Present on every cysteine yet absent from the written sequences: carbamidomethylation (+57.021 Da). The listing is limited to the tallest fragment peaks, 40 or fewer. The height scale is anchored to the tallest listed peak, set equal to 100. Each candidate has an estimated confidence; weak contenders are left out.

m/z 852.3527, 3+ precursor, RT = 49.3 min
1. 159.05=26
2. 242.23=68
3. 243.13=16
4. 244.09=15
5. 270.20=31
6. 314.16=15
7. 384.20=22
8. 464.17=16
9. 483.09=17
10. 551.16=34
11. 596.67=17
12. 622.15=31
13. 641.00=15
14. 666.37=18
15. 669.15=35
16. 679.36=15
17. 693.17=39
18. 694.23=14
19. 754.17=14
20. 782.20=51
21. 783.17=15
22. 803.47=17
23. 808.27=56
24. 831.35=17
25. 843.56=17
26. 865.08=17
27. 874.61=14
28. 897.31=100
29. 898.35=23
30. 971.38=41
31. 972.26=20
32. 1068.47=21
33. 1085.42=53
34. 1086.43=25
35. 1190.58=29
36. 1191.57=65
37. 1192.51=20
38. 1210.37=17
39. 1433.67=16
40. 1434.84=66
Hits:
1. HDDDWIDPTDM[+15.9949]LNYDAASGTMR (confidence 99%)
Modifications: oxidation on M11
Molecular formula: C106H155N29O41S2
Error: -0.5 ppm
Share of listed intensity explained: 64%
Backbone bonds with an ion: 13 of 21
Protein's organism: Homo sapiens
Specificity: one end was not made by the enzyme
Fragment ions:
897.31 → b(7)
242.23 → b(4)(2+)
808.27 → y(8)
1085.42 → y(10)
782.20 → b(6)
971.38 → y(9)
693.17 → y(7)
669.15 → b(5)
551.16 → y(5)
622.15 → y(6)
159.05 → Imm-W
1086.43 → y(10) M+1
898.35 → b(7) M+1
972.26 → y(9) M+1
483.09 → b(4)
1210.37 → b(10)
596.67 → b(10)-18(2+)
464.17 → y(4)
679.36 → b(11)(2+)
783.17 → b(6) M+1
874.61 → b(14)(2+)
694.23 → y(7) M+1
754.17 → a(6)

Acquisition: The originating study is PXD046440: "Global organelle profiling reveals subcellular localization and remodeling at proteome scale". The study covers Homo sapiens and Human coronavirus OC43. Sample details: strain: HEK293; material: cells. Digestion: trypsin. These are HCD spectra acquired on Orbitrap Fusion Lumos. Fragment masses are of low resolution, good to about 0.5 m/z.